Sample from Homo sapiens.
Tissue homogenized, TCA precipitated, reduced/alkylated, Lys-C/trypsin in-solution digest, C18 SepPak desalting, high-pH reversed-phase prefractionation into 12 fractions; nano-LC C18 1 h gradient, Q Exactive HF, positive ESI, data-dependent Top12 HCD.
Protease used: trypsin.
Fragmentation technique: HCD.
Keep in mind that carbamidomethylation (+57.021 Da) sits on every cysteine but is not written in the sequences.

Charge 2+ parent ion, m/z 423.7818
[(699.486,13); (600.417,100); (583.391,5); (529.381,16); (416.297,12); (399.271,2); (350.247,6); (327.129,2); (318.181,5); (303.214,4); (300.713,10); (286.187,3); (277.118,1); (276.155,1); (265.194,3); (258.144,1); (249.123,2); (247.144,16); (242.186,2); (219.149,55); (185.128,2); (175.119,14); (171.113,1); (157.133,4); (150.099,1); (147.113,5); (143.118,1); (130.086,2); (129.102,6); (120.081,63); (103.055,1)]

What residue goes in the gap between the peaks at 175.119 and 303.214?
Observed 128.095, residue mass 128.095, matched to lysine (K).

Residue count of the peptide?
It has 7 residues.

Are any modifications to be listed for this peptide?
None to report.

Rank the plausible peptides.
FVALLKR
Reliability: 99%

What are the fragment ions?
imm F 120.081 | internal-VA-CO 143.118 | internal-AL-CO 157.133 | internal-VA 171.113 | y1 175.119 | internal-AL 185.128 | a2 219.149 | internal-LK 242.186 | b2 247.144 | y4²⁺ 265.194 | y2-NH3 286.187 | y5²⁺ 300.713 | y2 303.214 | b3 318.181 | y6²⁺ 350.247 | y3-NH3 399.271 | y3 416.297 | y4 529.381 | y5-NH3 583.391 | y5 600.417 | y6 699.486